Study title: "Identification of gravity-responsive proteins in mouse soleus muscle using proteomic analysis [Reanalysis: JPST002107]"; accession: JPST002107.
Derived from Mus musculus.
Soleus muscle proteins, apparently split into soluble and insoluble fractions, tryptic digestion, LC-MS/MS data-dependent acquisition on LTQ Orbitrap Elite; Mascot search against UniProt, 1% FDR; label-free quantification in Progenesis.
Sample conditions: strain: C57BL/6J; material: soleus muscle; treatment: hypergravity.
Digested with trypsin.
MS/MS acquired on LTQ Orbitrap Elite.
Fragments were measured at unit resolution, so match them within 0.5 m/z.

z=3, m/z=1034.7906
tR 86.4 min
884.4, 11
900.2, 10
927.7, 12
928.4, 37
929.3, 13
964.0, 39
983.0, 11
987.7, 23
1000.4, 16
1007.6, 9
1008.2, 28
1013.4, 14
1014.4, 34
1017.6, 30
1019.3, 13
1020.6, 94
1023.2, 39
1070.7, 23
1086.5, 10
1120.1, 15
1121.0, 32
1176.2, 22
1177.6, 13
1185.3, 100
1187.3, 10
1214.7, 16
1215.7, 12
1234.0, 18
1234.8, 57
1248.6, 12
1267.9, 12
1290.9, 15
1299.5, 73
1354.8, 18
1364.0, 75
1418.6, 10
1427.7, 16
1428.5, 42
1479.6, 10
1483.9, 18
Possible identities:
1. M[+15.9949]TEEEVETVLAGHEDSN[+0.9840]GC[+57.0215]INYEAFLK (prob. 65%)
Observed mass: 3101.350 Da
Peaks accounted for: 884.4: y7, 928.4: y16^2, 1120.1: y20^2, 1177.6: b10, 1214.7: y10, 1215.7: y10 M+1, 1234.0: y22^2, 1248.6: b11 or b22^2, 1427.7: y25^2